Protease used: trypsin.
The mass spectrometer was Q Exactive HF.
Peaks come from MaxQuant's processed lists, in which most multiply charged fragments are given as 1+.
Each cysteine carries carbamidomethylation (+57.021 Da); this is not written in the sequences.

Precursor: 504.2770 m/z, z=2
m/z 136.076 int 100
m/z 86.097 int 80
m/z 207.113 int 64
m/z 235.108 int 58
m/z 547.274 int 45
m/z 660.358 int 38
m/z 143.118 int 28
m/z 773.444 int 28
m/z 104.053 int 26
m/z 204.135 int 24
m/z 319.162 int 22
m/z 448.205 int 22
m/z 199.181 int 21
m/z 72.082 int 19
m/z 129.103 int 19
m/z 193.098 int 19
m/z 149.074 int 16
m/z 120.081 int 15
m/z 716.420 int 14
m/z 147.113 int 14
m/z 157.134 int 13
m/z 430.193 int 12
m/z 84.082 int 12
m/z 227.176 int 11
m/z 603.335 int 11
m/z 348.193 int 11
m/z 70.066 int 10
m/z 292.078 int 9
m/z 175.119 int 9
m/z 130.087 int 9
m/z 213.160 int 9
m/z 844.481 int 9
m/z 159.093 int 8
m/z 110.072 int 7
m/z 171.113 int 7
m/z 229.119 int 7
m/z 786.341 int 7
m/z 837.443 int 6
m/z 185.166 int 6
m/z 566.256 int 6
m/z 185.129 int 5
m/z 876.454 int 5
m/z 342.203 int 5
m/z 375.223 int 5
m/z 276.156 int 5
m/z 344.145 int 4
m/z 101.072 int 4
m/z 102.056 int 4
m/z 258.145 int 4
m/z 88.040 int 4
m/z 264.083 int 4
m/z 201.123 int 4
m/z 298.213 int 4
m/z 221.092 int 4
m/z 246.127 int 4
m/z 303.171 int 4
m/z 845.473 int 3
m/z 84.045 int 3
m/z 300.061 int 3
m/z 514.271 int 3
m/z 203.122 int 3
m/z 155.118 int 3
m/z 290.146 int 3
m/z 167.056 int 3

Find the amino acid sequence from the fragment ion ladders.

For the precursor at m/z 504.2770 in charge state 2+, the neutral mass is 1006.539 Da.

y ions, from the C-terminus, starting at water plus a proton (19.018):
y1 147.113: +128.095 = K
y2 204.135: +57.022 = G
y3 319.162: +115.027 = D
y4 448.205: +129.043 = E
y5 547.274: +99.069 = V
y6 660.358: +113.084 = L/I
y7 773.444: +113.086 = L/I
y8 844.481: +71.037 = A
From the last y ion to the intact peptide (MH+): 163.07 = Y

Beginning at a proton (1.007), read the b ions from the N-terminus:
b2 235.108: +234.101 = tentatively A + Y, or F + S, or H + P, order unknown
b3 348.193: +113.085 = L/I

With a calculated mass of 1006.534 Da, YAIIVEDGK is the matched peptide. The mass differences alone cannot distinguish L from I.

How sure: 90%
Explained peaks:
  72.08 immonium V
  84.05 immonium E-H2O
  84.08 immonium K-NH3
  86.10 immonium L/I
  88.04 immonium D
  102.06 immonium E
  129.10 y1-H2O
  130.09 y1-NH3
  136.08 immonium Y
  147.11 y1
  157.13 int AI-CO
  185.13 int AI
  185.17 int IV-CO
  199.18 int II-CO
  201.12 int VE-CO
  204.14 y2
  207.11 a2
  213.16 int IV
  227.18 int II
  229.12 int VE
  235.11 b2
  298.21 int AII
  319.16 y3
  342.20 int IVE
  344.15 int VED
  348.19 b3
  430.19 y4-H2O
  448.21 y4
  547.27 y5
  660.36 y6
  773.44 y7
  844.48 y8